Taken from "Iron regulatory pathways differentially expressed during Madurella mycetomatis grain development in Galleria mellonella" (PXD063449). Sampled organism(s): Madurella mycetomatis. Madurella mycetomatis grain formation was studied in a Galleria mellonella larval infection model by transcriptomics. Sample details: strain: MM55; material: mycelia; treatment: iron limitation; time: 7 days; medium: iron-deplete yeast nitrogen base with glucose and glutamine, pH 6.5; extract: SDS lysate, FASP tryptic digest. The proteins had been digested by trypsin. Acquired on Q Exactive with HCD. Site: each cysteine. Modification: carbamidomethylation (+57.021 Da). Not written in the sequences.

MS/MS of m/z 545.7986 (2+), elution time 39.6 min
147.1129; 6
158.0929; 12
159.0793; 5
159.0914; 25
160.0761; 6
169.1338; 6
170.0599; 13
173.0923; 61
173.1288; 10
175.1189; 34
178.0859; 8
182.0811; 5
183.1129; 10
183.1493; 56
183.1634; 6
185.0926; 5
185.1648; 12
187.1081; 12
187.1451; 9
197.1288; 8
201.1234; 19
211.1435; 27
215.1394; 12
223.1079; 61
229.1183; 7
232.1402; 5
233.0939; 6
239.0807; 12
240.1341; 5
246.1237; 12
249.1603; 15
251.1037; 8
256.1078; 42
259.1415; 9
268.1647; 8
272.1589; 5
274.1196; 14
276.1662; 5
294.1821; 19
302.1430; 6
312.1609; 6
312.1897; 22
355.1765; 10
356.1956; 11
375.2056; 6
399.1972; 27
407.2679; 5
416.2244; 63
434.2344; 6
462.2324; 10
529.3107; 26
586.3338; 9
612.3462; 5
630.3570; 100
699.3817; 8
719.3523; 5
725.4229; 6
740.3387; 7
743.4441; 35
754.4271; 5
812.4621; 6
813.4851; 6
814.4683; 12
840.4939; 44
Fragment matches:
- y6, 630.3570
- y4, 416.2244
- a2, 223.1079
- internal-PL-CO, 183.1493
- y8, 840.4939
- y7, 743.4441
- y1, 175.1189
- y4-NH3, 399.1972
- internal-PL, 211.1435
- y5, 529.3107
- internal-PLT, 312.1897
- internal-PLT-H2O, 294.1821
- internal-LT, 215.1394
- y1-NH3, 158.0929
- internal-LT-CO, 187.1451
- b2, 251.1037
- internal-LT-H2O, 197.1288
- y7-H2O, 725.4229
- b2-H2O, 233.0939
- y3-NH3, 302.1430
- internal-PS, 185.0926
- y6-H2O, 612.3462
- y2, 232.1402
Proposed peptides:
1. SYPLTLPSGR (confidence 99%)
Modifications: none; Molecular formula: C49H79N13O15; Species: Madurella mycetomatis; Specificity: one end was not made by the enzyme